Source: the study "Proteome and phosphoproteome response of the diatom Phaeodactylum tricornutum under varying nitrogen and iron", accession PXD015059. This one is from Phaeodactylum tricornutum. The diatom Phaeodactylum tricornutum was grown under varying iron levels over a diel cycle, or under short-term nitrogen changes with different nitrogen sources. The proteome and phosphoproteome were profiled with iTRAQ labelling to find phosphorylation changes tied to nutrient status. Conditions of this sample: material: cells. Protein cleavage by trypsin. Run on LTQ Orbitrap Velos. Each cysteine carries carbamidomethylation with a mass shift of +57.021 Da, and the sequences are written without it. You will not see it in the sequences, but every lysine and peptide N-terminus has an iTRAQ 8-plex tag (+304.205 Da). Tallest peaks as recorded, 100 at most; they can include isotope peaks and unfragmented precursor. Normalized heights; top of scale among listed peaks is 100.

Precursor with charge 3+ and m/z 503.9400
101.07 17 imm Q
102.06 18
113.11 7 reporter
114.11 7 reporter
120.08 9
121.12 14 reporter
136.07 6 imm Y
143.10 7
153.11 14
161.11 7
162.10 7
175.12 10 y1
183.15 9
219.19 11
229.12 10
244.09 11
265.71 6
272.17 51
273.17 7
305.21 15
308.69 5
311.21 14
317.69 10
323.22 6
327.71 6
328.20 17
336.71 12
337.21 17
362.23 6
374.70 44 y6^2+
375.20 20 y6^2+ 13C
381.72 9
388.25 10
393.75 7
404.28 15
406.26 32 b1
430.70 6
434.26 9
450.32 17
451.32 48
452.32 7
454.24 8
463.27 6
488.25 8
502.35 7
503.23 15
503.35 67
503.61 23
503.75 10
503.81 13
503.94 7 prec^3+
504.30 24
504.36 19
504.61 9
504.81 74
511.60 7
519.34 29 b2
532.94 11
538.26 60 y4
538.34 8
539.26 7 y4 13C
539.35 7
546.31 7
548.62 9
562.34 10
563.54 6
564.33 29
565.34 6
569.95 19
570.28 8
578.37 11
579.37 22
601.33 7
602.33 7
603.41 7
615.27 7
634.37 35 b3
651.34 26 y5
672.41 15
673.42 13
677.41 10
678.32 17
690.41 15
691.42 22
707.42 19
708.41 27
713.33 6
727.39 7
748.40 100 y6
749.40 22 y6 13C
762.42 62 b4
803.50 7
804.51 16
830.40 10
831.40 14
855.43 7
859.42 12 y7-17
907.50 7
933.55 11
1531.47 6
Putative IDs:
1. TLDQPLYAQ[Deamidated]R	fairly confident, 95%
Mods: deamidation on Q9
Molecular formula: C60[13C]7H108N17[15N]O21
Theoretical neutral mass: 1508.8142 Da
Matched intensity: 32%
Cleavages seen: 7 of 9
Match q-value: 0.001
Taxon: Phaeodactylum tricornutum
Order taken from the database: Y7-Q9